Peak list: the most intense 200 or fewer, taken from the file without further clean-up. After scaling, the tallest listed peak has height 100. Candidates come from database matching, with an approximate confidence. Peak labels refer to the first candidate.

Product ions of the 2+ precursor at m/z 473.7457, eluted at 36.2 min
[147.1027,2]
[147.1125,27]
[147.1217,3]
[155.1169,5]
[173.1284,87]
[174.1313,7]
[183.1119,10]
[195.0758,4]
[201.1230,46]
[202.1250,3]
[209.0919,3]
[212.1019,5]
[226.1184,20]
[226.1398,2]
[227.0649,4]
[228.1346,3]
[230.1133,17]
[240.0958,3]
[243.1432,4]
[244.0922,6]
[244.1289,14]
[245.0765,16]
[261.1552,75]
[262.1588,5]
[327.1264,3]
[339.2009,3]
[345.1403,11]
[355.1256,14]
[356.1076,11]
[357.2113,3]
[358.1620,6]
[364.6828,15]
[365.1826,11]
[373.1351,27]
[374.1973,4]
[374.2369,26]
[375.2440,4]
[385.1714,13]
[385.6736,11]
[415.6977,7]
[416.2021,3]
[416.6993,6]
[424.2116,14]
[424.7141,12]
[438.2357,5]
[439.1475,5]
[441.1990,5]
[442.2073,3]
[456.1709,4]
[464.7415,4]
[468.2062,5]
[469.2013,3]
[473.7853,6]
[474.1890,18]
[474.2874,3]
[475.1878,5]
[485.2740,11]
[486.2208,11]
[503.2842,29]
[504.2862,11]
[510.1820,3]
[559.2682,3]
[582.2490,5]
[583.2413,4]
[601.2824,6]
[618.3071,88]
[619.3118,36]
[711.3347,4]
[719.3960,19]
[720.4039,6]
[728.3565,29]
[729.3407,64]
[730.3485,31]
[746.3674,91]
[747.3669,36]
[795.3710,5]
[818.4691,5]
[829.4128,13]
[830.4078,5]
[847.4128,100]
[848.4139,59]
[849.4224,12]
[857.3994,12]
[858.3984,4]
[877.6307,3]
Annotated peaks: 147.11 y1, 261.16 y2, 374.24 y3, 503.28 y4, 618.31 y5, 746.37 y6, 847.41 y7, 424.21 y7++, 201.12 b2, 243.14 y2-H2O, 244.13 y2-NH3, 357.21 y3-NH3, 485.27 y4-H2O, 601.28 y5-NH3, 728.36 y6-H2O, 729.34 y6-NH3, 364.68 y6-H2O++, 415.70 y7-NH3++, 183.11 b2-H2O, 173.13 a2, 464.74 parent-H2O++, 212.10 int TQ-H2O, 227.06 int DE-H2O, 228.13 int IN, 230.11 int TQ, 244.09 int QD, 245.08 int DE, 327.13 int TQD-H2O, 345.14 int TQD, 355.13 int QDE-H2O, 358.16 int DEI, 373.14 int QDE, 486.22 int QDEI, 174.13 a2 13C, 202.13 b2 13C, 262.16 y2 13C, 365.18 y6-H2O++ 13C, 375.24 y3 13C, 416.20 y7-NH3++ 13C, 424.71 y7++ 13C, 504.29 y4 13C, 619.31 y5 13C, 730.35 y6-NH3 13C, 747.37 y6 13C, 848.41 y7 13C, 849.42 y7 13C2
Peptide candidates:
1. VTQDEINK [0.99]
Mods: none
Chemical formula: C39H67N11O16
Monoisotopic mass: 945.4767 Da
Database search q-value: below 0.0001
Protein: site-specific DNA-methyltransferase (adenine-specific) (hsdM, Q6MH61)
Location: 4-11
Protein's organism: Bdellovibrio bacteriovorus

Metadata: Sample details: organism: Bdellovibrio bacteriovorus; material: cells; extract: whole cell extract; method: Q Exactive, HCD, 120 min gradient. Proteins were digested with trypsin. Fragmented using HCD.